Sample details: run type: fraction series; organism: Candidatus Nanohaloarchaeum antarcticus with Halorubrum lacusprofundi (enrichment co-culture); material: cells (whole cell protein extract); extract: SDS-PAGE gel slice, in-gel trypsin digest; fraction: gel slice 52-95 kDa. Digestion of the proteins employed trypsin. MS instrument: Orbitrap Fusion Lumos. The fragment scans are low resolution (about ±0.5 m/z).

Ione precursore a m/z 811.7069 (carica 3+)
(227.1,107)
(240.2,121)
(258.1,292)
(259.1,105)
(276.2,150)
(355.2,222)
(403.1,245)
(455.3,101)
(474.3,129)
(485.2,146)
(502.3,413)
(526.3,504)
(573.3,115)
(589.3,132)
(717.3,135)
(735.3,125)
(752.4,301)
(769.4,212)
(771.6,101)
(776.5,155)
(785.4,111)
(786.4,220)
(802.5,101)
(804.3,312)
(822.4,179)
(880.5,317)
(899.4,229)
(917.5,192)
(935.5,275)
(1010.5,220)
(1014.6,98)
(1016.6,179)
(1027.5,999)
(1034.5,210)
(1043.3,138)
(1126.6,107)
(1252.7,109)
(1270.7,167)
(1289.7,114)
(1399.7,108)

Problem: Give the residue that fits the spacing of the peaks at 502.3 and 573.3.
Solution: With a residue mass of 71.0, alanine (A) matches the gap of 71.0.

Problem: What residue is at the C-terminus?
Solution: Glutamate, i.e. E.

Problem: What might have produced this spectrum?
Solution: EQYADQSLVEGSVPKNDAPEQE
Chance of being right: 99%

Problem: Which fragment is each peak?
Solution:
m/z 276.2: y2 +QE
m/z 502.3: y4 +PE
m/z 573.3: y5 +A
m/z 802.5: y7 +ND
m/z 1027.5: y9 +PK
m/z 1126.6: y10 +V
m/z 1270.7: y12 +GS
m/z 1399.7: y13 +E
m/z 258.1: b2 +EQ
m/z 735.3: b6
m/z 822.4: b7 +S
m/z 935.5: b8 +L
m/z 1034.5: b9 +V
m/z 752.4: b14(2+)
m/z 485.2: y4-NH3
m/z 785.4: y7-NH3
m/z 1010.5: y9-NH3
m/z 1252.7: y12-H2O
m/z 240.2: b2-H2O
m/z 403.1: b3-H2O
m/z 474.3: b4-H2O
m/z 589.3: b5-H2O
m/z 717.3: b6-H2O
m/z 804.3: b7-H2O
m/z 917.5: b8-H2O
m/z 1016.6: b9-H2O
m/z 1289.7: b12-H2O

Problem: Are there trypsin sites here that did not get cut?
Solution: 1; cleavage was missed after K15.